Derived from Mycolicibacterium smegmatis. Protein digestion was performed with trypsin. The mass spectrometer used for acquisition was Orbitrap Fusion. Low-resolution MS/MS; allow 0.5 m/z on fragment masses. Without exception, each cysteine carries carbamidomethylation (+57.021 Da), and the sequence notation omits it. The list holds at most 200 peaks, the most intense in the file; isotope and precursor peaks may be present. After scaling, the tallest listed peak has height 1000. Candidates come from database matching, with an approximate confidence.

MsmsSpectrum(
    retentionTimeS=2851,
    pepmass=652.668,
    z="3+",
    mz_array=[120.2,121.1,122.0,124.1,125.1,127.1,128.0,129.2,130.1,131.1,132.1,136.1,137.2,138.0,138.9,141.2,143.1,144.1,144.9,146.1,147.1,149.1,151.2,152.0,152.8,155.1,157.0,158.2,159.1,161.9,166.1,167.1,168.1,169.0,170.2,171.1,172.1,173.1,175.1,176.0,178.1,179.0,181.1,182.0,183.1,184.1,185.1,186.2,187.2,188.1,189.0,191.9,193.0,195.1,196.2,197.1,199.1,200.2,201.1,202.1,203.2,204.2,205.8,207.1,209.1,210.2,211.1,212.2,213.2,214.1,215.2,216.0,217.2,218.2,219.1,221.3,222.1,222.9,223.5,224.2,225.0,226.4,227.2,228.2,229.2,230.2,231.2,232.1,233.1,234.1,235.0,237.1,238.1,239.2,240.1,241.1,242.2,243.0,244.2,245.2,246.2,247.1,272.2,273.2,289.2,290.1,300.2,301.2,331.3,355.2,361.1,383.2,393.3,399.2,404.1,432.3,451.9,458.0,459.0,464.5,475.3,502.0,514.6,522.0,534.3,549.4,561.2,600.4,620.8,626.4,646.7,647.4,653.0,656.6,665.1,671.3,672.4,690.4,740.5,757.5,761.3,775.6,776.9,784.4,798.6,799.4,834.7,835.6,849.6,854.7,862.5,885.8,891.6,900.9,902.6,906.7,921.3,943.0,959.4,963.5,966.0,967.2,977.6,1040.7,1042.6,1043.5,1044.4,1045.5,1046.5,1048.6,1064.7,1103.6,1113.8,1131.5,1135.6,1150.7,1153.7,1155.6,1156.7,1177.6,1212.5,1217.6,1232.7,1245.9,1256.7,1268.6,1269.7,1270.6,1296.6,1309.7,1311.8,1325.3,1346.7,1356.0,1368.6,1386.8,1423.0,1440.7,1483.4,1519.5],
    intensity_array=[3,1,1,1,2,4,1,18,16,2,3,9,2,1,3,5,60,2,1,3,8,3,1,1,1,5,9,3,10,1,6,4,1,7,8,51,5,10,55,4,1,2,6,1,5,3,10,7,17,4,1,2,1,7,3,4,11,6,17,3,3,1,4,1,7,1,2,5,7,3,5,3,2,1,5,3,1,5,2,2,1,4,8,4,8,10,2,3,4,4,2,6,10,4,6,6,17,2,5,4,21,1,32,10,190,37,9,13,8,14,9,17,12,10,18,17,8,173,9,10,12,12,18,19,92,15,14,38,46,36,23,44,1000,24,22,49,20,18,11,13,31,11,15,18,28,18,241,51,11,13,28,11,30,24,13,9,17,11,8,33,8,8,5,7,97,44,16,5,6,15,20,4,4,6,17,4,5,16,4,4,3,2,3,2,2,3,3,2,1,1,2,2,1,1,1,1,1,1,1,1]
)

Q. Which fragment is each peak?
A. a2 (143.1), b2 (171.1), y1 (175.1), b3 (242.2), y2-NH3 (272.2), y2 (289.2), y3 (404.1), y8(2+) (458.0), b9(2+) (464.5), b10(2+) (522.0), y14(3+) (534.3), prec-H2O(3+) (646.7), y12(2+) (665.1), y6-NH3 (671.3), y6-NH3+i (672.4), y7-NH3 (784.4), b16(2+) (834.7), b17(2+) (891.6), b10 (1042.6), b10+i (1043.5), b11 (1155.6), b11+i (1156.7)

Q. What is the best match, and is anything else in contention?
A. VAADRDEVADILAGRDNR
Confidence in the match: high, 99%
Close rivals: n/a

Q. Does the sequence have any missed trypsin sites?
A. 2, namely after R5 and R15.

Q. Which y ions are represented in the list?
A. y1, y2, y3, y8, y12 and y14.